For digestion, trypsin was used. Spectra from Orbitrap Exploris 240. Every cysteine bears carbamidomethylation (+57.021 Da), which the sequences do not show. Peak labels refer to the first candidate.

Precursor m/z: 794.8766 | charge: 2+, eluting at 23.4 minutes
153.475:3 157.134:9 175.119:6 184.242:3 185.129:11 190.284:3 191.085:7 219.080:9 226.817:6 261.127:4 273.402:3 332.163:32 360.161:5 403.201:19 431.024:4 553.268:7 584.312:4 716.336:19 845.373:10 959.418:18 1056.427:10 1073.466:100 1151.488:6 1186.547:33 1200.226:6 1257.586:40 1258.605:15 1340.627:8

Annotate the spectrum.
{"175.119": "y1+ +R", "553.268": "y4+ +TNY", "716.336": "y5+ +Y", "845.373": "y6+ +E", "959.418": "y7+ +N", "1073.466": "y8+ +N", "1186.547": "y9+ +I", "1257.586": "y10+ +A", "185.129": "b2+ +AL", "332.163": "b3+ +M[+15.9949]", "403.201": "b4+ +A", "1056.427": "y8-NH3+", "1340.627": "y11-CH4SO+", "157.134": "a2+", "191.085": "internal M[+15.9949]A-CO", "219.080": "internal M[+15.9949]A", "261.127": "internal LM[+15.9949]"}

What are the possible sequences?
ALM[+15.9949]AINNEYTNYR (99%)